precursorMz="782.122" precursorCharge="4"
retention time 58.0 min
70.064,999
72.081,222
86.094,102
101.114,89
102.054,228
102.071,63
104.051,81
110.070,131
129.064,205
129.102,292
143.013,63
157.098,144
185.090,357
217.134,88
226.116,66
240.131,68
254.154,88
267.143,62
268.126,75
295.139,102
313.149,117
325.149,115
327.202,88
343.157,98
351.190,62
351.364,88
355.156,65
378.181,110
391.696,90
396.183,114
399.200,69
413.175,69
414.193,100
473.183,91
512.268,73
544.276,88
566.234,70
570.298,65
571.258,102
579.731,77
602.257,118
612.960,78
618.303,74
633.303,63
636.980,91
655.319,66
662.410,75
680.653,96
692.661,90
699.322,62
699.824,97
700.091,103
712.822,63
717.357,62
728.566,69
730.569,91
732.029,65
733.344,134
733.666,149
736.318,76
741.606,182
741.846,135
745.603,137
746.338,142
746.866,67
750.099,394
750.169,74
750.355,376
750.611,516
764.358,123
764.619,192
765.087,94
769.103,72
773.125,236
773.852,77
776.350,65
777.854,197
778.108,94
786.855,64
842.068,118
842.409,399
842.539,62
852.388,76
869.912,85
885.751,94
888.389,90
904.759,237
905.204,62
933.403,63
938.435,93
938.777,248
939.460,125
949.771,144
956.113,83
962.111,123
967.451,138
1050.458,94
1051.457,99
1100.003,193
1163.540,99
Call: AGPSTGMPTKPEQSDLEHVLYTSQGDSHR 0.90
Modified residues: none | Chemical formula: C131H205N39O48S | Calculated mass: 3124.4520 Da | Cleavages seen: 13 of 28 | From protein: 2-oxoglutarate synthase subunit KorA (porA, I3R4C1) | Residues: 326-354 | Order not fixed by the main ion series: T9-K10, P11-V19, Y21-Q24, G25-S27, H28-R29
Ions assigned: 70.06 [Imm-P] | 72.08 [Imm-V] | 86.09 [Imm-L/I] | 102.05 [Imm-E] | 104.05 [Imm-M] | 110.07 [Imm-H] | 129.06 [b2] | 226.12 [b3] | 295.14 [b4-18] | 313.15 [b4] | 327.20 [int. PTK] | 343.16 [int. GPST] | 396.18 [b5-18] | 414.19 [b5] | 571.26 [y5] | 602.26 [b7] | 633.30 [b13-17^2] | 692.66 [b20^3] | 699.32 [b8] | 733.34 [y19^3] | 750.10 [y27^4] | 750.36 [y27^4 isotope] | 750.61 [y27^4 2nd isotope] | 764.36 [y28^4] | 777.85 [precursor-17^4] | 778.11 [precursor-17^4 isotope] | 842.07 [y22^3] | 869.91 [y15-18^2] | 885.75 [y23^3] | 904.76 [y24^3] | 938.44 [y25^3] | 938.78 [b27^3] | 967.45 [y26^3] | 1050.46 [y9] | 1051.46 [y9 isotope] | 1163.54 [y10]

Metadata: In terms of species, the sample is from Haloferax mediterranei ATCC 33500. Membrane pellet solubilised with Triton X-100, enriched by DEAE-Sepharose then Q-Sepharose; TCA precipitation, reduction, alkylation, trypsin in-solution digestion, C18 desalting; Agilent 1290 LC with AdvanceBio peptide mapping column, 6550 QTOF, positive ESI, Auto MS/MS top 20. Recorded for this sample: strain: R-4 (ATCC 33500); material: membrane fraction (detergent micelles); genotype: wild type; treatment: anaerobic with 50 mM nitrate (denitrifying); time: 6 days anaerobic incubation; medium: 20% salt water with 0.5% yeast extract; extract: Triton X-100 solubilised membrane proteins; method: reversed-phase peptide LC, positive ESI QTOF, Auto MS/MS. Digestion: trypsin. Dissociation method: CID.